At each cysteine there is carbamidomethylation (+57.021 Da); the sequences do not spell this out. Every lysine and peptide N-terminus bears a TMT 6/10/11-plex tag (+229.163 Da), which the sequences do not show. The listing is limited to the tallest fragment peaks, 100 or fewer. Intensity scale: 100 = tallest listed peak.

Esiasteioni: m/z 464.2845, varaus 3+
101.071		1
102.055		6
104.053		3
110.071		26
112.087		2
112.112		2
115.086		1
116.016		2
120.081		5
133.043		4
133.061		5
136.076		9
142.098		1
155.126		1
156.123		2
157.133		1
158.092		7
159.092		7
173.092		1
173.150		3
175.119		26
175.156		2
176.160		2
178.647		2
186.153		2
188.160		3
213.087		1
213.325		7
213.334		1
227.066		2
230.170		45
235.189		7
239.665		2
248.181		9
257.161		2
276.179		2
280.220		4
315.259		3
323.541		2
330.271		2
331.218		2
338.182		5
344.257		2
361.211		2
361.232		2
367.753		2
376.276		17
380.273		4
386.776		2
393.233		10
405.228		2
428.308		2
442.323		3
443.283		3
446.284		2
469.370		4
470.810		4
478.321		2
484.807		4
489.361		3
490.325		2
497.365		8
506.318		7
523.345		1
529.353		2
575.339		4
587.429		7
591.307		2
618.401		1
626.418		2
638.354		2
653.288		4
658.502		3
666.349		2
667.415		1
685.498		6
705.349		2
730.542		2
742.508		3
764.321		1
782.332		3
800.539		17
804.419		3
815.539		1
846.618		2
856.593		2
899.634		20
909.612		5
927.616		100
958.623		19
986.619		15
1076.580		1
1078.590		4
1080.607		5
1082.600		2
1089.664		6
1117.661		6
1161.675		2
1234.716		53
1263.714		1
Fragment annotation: {"175.119": "y1 +R", "405.228": "y3 +MV", "591.307": "y4 +W", "705.349": "y5 +N", "804.419": "y6 +V", "587.429": "b1 +K", "800.539": "b3 +VN", "986.619": "b4 +W", "1117.661": "b5 +M", "158.092": "y1-17", "257.161": "y2-17", "484.807": "b4-18^2", "658.502": "a2", "958.623": "a4", "1089.664": "a5", "104.053": "M immonium", "112.087": "R-17 immonium", "159.092": "W immonium", "230.170": "tag ion"}
Sequences that fit:
1) KVNWMVR | high
Formula: C58[13C]8H109N15[15N]2O13S
Calculated monoisotopic mass: 1389.8321 Da
Share of listed intensity explained: 28%
Residues whose order the peaks leave open: none

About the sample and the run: Species of origin: Homo sapiens. Sample details: material: esophageal biopsy; multiplexed: Barrett's esophagus, paired adjacent normal and non-Barrett's control biopsies. Digestion protease: trypsin. Instrument = Q Exactive HF-X. Multiply charged fragments may be listed at their singly charged m/z, since the data were charge-deconvoluted.